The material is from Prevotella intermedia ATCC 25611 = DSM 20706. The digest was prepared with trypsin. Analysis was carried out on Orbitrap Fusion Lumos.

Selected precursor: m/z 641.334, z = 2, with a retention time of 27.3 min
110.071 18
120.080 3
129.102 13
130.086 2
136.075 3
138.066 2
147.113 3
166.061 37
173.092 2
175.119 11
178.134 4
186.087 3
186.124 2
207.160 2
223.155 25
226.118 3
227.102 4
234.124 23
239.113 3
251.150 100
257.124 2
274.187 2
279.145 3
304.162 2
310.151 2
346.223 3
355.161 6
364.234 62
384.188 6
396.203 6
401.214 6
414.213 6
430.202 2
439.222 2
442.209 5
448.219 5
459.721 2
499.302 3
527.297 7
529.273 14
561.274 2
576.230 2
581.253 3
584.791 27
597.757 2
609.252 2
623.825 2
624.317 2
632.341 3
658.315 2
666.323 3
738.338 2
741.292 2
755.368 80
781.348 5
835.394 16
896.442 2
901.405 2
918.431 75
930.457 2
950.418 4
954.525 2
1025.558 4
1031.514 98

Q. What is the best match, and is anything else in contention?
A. IHLYPEQPER
Chance of being right: 99%

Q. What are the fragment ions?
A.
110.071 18 immonium H
120.080 3 ?
129.102 13 ?
130.086 2 ?
136.075 3 immonium Y
138.066 2 ?
147.113 3 ?
166.061 37 ?
173.092 2 ?
175.119 11 y1
178.134 4 ?
186.087 3 ?
186.124 2 ?
207.160 2 ?
223.155 25 a2
226.118 3 internal QP
227.102 4 internal PE
234.124 23 ?
239.113 3 ?
251.150 100 b2
257.124 2 ?
274.187 2 ?
279.145 3 ?
304.162 2 y2
310.151 2 ?
346.223 3 b3-H2O
355.161 6 internal PEQ
364.234 62 b3
384.188 6 y3-NH3
396.203 6 ?
401.214 6 y3
414.213 6 internal HLY
430.202 2 ?
439.222 2 ?
442.209 5 ?
448.219 5 ?
459.721 2 y7^2+
499.302 3 a4
527.297 7 b4
529.273 14 y4
561.274 2 ?
576.230 2 ?
581.253 3 internal PEQPE
584.791 27 y9^2+
597.757 2 ?
609.252 2 ?
623.825 2 ?
624.317 2 ?
632.341 3 ?
658.315 2 y5
666.323 3 ?
738.338 2 y6-NH3
741.292 2 ?
755.368 80 y6
781.348 5 ?
835.394 16 ?
896.442 2 ?
901.405 2 y7-NH3
918.431 75 y7
930.457 2 ?
950.418 4 ?
954.525 2 ?
1025.558 4 ?
1031.514 98 y8

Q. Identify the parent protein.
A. PH domain-containing protein (CTM58_05090, A0A2M8TU97), residues 110 to 119 (other genes whose proteins hold it: 3).

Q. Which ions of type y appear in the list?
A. y1, y2, y3, y4, y5, y6, y7, y8 and y9.

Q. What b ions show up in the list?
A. b2, b3 and b4.